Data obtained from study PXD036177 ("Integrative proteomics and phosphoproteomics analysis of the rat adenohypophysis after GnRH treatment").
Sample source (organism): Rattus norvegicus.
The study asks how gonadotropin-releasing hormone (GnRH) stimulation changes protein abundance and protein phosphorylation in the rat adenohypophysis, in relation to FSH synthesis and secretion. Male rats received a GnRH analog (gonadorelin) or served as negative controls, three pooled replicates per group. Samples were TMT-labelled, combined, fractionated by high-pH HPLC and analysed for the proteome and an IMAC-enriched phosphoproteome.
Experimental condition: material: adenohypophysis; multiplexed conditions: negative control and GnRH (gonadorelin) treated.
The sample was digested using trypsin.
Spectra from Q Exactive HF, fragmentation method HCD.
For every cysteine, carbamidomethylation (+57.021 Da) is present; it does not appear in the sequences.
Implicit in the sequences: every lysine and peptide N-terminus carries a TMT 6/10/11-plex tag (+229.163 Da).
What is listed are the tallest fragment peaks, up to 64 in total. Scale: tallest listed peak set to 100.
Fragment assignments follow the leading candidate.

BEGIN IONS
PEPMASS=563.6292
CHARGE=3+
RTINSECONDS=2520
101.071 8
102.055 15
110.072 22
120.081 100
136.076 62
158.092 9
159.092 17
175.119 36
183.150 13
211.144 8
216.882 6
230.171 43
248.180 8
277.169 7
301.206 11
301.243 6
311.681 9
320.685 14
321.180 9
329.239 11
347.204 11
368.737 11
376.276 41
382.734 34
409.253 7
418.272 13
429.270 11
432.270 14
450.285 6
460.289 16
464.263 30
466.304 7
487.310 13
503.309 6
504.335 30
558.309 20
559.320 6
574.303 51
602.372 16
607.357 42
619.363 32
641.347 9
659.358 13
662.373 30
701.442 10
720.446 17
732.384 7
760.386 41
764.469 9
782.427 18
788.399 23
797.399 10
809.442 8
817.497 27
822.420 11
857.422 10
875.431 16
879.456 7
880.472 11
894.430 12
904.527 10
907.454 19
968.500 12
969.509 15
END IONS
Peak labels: imm Q (101.071) | imm F (120.081) | imm Y (136.076) | imm W (159.092) | intact tag (230.171) | b1 (301.206) | y1 (376.276) | y2-NH3 (487.310) | y2 (504.335) | b4 (574.303) | y3 (619.363) | b5 (760.386) | y4 (782.427) | a6 (879.456) | b6 (907.454)
Top hit: ATGDWFYDQK
Assignment confidence: 99%
Elemental formula: C73[13C]8H115N15[15N]2O22; Precursor mass error: +2.7 ppm; Explained intensity: 42%; Organism: Rattus norvegicus; Precursor neutral mass: 1687.866 Da
Another precursor seems to contribute: VAFDFAAR (2+), giving y1 (175.119) | y4 (464.263) | b4 (662.373) | y7 (797.399) | b5 (809.442) | b6 (880.472)